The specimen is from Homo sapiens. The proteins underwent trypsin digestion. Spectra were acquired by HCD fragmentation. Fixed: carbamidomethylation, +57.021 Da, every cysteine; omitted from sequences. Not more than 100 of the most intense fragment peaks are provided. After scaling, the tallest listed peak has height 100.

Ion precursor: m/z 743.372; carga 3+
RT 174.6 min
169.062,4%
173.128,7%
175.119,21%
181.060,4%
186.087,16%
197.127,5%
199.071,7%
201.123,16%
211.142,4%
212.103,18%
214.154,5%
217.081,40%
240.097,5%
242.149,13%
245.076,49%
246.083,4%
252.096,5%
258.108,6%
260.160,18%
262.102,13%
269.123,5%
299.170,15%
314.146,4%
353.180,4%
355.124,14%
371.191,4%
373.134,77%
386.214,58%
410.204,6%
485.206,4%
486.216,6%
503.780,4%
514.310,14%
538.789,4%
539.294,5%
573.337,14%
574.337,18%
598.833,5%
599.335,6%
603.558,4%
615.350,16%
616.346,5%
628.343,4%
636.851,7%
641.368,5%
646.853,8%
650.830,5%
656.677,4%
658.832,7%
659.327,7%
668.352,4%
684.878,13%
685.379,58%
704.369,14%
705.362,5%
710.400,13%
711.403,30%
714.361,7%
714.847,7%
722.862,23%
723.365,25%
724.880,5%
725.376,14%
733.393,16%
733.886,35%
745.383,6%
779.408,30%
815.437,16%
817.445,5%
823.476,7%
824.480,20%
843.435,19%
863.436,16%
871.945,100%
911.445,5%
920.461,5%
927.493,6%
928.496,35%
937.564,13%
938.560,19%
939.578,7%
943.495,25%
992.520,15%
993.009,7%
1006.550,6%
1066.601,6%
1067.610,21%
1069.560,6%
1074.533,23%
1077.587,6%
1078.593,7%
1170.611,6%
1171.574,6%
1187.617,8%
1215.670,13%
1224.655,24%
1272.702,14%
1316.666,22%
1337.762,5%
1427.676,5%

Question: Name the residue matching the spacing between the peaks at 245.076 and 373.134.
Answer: They sit 128.058 apart, and that matches glutamine (Q) (residue mass 128.059).

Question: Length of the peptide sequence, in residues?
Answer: Residue count: 19.

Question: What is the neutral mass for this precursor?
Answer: 2227.094 Da, the result of (m/z minus 1.00728) times 3.

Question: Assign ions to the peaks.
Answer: {"y1": 175.119, "y3": 386.214, "y4": 514.310, "y5": 615.350, "y7": 815.437, "y8": 943.495, "y9": 1074.533, "y10": 1187.617, "y11": 1316.666, "y11^2": 658.832, "y12^2": 722.862, "y13^2": 779.408, "y14^2": 843.435, "y15^2": 871.945, "y16^2": 928.496, "y17^2": 992.520, "b2": 245.076, "b3": 373.134, "b4": 486.216, "y12-NH3": 1427.676, "y15-NH3^2": 863.436, "b3-H2O": 355.124, "a2": 217.081, "GQ internal": 186.087, "PN internal": 212.103, "QI-CO internal": 214.154, "EQ-H2O internal": 240.097, "QI internal": 242.149, "EQ internal": 258.108, "QIG internal": 299.170, "EQI-H2O internal": 353.180, "EQI internal": 371.191, "y12^2 iso1": 723.365}

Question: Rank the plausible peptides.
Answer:
#1 DEQIGQLQELMQEATKPNR [confident, 99%]

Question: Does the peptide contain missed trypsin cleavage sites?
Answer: None were missed.

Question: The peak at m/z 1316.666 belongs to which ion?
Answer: Identity of m/z 1316.666: y11 - the last 11 residues (ELMQEATKPNR), charge 1+.

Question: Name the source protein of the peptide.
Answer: Succinate dehydrogenase assembly factor 3, mitochondrial (SDHAF3, Q9NRP4), residues 95 to 113.